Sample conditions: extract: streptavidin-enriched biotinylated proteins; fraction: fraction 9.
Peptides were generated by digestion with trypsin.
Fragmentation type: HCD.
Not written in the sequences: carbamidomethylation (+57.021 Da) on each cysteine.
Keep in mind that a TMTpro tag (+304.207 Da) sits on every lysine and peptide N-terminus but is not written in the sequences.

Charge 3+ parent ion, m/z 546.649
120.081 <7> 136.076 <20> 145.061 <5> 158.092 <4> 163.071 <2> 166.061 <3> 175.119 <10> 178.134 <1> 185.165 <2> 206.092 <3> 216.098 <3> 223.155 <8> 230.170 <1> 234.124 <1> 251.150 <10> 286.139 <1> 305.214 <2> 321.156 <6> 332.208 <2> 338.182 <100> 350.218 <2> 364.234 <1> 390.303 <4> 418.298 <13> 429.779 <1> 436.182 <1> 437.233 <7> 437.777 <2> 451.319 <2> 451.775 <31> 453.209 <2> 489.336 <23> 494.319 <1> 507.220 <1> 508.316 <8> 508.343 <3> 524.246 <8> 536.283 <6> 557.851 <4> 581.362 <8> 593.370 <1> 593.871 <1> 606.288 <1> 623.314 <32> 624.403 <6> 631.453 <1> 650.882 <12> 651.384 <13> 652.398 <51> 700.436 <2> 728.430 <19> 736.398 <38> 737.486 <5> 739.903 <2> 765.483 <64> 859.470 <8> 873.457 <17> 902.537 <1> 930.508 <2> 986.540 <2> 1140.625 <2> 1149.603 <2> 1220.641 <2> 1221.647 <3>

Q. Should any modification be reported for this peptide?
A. No, there is none to report.

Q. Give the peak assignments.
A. y1 +R 175.119; y2 +Y 338.182; y3 +D 453.209; y4 +A 524.246; y5 +V 623.314; y6 +L 736.398; y7 +H 873.457; y7++ 437.233; y8 +I 986.540; y9 +Y 1149.603; y10 +A 1220.641; b1 +I 418.298; b2 +A 489.336; b3 +Y 652.398; b4 +I 765.483; b5 +H 902.537; b5++ 451.775; b6++ +L 508.316; b7++ +V 557.851; b8++ +A 593.370; b9++ +D 650.882; y1-NH3 158.092; y2-NH3 321.156; y3-NH3 436.182; y4-NH3 507.220; y5-NH3 606.288; a1 390.303; a3 624.403; a4 737.486; IH-CO internal 223.155; IH internal 251.150; VAD internal 286.139; HLV internal 350.218; IHL internal 364.234; Imm-Y 136.076; tag ion 305.214; b8++ 13C 593.871; b9++ 13C 651.384; y10 13C 1221.647

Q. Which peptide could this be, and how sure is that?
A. IAYIHLVADYR, probability 99%

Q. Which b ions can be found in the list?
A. b1, b2, b3, b4, b5, b6, b7, b8 and b9.

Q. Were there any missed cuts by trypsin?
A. There are none.